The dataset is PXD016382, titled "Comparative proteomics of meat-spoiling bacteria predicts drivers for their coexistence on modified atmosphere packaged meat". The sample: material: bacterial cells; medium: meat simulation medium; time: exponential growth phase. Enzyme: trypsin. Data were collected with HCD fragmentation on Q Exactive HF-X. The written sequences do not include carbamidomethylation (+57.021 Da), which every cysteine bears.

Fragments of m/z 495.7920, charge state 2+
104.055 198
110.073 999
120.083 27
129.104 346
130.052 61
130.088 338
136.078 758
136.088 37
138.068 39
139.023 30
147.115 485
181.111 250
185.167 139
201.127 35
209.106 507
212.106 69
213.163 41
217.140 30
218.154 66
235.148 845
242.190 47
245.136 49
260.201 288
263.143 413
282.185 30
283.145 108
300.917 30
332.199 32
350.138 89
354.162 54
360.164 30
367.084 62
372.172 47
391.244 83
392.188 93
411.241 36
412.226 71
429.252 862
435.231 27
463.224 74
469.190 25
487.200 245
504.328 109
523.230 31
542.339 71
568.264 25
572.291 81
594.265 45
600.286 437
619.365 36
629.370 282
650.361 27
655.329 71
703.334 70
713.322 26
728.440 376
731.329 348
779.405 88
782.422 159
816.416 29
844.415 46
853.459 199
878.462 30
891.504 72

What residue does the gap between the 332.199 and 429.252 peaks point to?
A gap of 97.053 fits proline (P), residue mass 97.053.

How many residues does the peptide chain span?
Peptide length = 9 residues.

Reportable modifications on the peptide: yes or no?
None.

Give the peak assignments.
129.104 -> y1-H2O, 130.088 -> y1-NH3, 136.078 -> immonium Y, 147.115 -> y1, 201.127 -> y2-NH3, 212.106 -> PN internal, 218.154 -> y2, 235.148 -> a2, 245.136 -> b2-H2O, 263.143 -> b2, 283.145 -> PNA internal, 332.199 -> y3, 411.241 -> y4-H2O, 412.226 -> y4-NH3, 429.252 -> y4, 542.339 -> y5, 629.370 -> y6, 728.440 -> y7, 891.504 -> y8

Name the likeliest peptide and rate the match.
* VYVSIPNAK, near certain
Further peaks fit a co-eluting peptide: HAYDLMLK, charge 2, m/z 495.76; its peaks: 209.106 -> b2, 260.201 -> y2, 372.172 -> b3, 391.244 -> y3, 487.200 -> b4, 504.328 -> y4, 600.286 -> b5, 731.329 -> b6, 782.422 -> y6, 844.415 -> b7, 853.459 -> y7